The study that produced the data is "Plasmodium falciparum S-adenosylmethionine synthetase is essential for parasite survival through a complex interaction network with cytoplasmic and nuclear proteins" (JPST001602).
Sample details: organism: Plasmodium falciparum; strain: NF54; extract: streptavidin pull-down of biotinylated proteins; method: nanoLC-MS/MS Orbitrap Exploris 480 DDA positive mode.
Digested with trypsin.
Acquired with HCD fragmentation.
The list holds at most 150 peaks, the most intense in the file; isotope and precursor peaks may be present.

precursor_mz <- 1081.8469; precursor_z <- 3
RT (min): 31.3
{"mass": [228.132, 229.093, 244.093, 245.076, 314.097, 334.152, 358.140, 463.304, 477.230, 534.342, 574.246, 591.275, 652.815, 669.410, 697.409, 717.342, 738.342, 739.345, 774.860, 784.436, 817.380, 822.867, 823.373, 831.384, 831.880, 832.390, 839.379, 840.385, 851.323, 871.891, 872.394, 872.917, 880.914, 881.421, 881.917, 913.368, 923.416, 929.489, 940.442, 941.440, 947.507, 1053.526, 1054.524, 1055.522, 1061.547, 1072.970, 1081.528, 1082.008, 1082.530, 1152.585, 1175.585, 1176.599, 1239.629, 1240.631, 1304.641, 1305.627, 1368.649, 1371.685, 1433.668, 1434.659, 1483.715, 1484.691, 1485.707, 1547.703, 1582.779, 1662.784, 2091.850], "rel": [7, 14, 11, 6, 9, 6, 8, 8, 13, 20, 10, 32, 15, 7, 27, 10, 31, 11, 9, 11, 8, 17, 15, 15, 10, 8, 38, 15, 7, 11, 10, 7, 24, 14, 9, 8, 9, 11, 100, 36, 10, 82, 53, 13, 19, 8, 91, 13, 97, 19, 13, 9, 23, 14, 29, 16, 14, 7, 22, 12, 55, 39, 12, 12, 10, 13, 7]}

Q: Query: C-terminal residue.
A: Lysine, written K.

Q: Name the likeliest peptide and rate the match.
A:
1) LIVHAYSYNNEENNVDESVITTFNNSEK	0.99

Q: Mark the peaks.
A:
m/z 477.230: y4
m/z 591.275: y5
m/z 738.342: y6
m/z 839.379: y7
m/z 940.442: y8
m/z 1053.526: y9
m/z 1152.585: y10
m/z 1239.629: y11
m/z 1368.649: y12
m/z 1483.715: y13
m/z 1582.779: y14
m/z 463.304: b4
m/z 534.342: b5
m/z 697.409: b6
m/z 784.436: b7
m/z 947.507: b8
m/z 1061.547: b9
m/z 1175.585: b10
m/z 1304.641: b11
m/z 652.815: b11++
m/z 1433.668: b12
m/z 717.342: b12++
m/z 1547.703: b13
m/z 831.384: b14++
m/z 880.914: b15++
m/z 1484.691: b26++
m/z 574.246: y5-NH3
m/z 923.416: y8-NH3
m/z 929.489: b8-H2O
m/z 822.867: b14-NH3++
m/z 669.410: a6
m/z 229.093: int(NN)
m/z 244.093: int(NE)
m/z 245.076: int(DE)
m/z 358.140: int(NNE)
m/z 739.345: y6 isotope
m/z 823.373: b14-NH3++ isotope
m/z 831.880: b14++ isotope
m/z 832.390: b14++ 2nd isotope
m/z 840.385: y7 isotope
m/z 881.421: b15++ isotope
m/z 881.917: b15++ 2nd isotope
m/z 941.440: y8 isotope
m/z 1054.524: y9 isotope
m/z 1055.522: y9 2nd isotope
m/z 1240.631: y11 isotope
m/z 1434.659: b12 isotope

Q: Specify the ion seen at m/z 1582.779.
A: m/z 1582.779 is y14: the last 14 residues (VDESVITTFNNSEK), charge 1+.

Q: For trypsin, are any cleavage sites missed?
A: Missed sites: 0.

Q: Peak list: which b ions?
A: b4, b5, b6, b7, b8, b9, b10, b11, b12, b13, b14, b15 and b26.